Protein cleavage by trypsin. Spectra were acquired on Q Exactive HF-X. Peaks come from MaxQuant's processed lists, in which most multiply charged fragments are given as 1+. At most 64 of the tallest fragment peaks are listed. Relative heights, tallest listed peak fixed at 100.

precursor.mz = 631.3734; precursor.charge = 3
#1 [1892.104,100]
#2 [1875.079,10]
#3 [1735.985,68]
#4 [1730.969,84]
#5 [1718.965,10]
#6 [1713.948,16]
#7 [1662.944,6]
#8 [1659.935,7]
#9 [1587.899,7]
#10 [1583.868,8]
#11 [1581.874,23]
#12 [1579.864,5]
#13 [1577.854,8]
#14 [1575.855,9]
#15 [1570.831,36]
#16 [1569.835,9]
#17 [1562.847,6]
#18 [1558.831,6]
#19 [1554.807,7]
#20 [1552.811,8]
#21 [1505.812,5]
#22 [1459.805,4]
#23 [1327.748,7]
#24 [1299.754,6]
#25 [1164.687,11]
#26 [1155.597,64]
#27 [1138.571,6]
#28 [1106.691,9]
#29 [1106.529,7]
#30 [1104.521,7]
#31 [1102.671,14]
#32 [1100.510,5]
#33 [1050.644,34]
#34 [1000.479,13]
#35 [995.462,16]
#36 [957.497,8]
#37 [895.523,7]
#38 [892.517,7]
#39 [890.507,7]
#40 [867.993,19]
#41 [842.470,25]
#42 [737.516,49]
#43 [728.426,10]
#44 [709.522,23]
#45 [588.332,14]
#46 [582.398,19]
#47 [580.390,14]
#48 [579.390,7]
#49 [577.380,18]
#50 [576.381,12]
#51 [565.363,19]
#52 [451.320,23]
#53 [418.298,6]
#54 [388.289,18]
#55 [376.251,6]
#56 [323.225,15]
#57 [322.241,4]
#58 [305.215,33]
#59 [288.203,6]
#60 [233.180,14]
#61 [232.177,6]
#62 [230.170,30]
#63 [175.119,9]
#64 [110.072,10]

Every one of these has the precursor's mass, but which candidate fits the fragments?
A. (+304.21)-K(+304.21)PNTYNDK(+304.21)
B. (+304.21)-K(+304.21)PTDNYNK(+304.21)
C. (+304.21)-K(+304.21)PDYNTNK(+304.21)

B, namely (+304.21)-K(+304.21)PTDNYNK(+304.21).

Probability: 0.99
Peak labels: 1892.10 [prec], 1155.60 [y7], 737.52 [b1], 1050.64 [b4], 305.22 [intact tag], 842.47 [y4], 451.32 [y1], 709.52 [a1], 565.36 [y2], 1164.69 [b5], 728.43 [y3], 957.50 [y5], 1327.75 [b6], 1299.75 [a6], 1138.57 [y7-NH3]